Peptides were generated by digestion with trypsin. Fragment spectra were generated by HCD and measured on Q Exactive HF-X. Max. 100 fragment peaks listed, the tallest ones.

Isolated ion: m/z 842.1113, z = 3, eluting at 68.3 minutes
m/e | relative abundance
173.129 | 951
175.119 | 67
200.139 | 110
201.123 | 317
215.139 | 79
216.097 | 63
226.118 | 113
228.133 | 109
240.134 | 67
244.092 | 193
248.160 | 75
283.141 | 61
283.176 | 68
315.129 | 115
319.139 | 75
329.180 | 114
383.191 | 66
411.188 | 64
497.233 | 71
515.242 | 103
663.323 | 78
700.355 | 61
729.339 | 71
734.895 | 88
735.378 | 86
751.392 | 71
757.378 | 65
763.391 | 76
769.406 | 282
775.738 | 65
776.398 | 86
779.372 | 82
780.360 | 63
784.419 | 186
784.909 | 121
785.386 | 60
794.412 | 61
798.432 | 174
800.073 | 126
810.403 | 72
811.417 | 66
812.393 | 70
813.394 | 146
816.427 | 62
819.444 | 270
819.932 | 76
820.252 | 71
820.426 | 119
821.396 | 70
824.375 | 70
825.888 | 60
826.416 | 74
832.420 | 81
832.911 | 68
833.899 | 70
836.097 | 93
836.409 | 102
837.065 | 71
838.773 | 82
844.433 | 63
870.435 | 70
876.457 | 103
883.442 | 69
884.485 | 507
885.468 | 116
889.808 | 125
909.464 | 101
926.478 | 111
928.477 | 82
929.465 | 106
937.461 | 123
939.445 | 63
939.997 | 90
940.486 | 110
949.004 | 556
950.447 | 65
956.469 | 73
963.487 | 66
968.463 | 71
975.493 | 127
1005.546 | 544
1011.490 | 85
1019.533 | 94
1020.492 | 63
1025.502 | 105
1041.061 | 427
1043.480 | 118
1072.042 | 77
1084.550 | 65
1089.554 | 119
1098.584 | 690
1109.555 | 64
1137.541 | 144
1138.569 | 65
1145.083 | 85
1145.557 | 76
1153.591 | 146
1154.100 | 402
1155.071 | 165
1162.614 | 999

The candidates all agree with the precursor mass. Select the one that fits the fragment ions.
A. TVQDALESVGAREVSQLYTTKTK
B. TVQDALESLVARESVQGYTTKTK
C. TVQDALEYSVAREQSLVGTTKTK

(B)

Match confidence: near certain, 99%
Peaks accounted for:
  173.13 a(2)+
  200.14 VQ-CO internal
  201.12 b(2)+
  216.10 QD-CO internal
  228.13 VQ internal
  244.09 QD internal
  248.16 y(2)+
  315.13 QDA internal
  329.18 b(3)+
  497.23 b(5)-H2O+
  515.24 b(5)+
  734.90 y(13)++
  757.38 b(7)+
  784.42 y(14)++
  798.43 y(7)+
  836.10 precursor-H2O+++
  883.44 b(17)-H2O++
  884.49 y(16)++
  909.46 y(8)-NH3+
  926.48 y(8)+
  940.00 y(17)-H2O++
  940.49 y(17)-NH3++
  949.00 y(17)++
  1005.55 y(18)++
  1041.06 y(19)++
  1089.55 y(20)-H2O++
  1098.58 y(20)++
  1153.59 y(21)-H2O++
  1154.10 y(21)-NH3++
  1162.61 y(21)++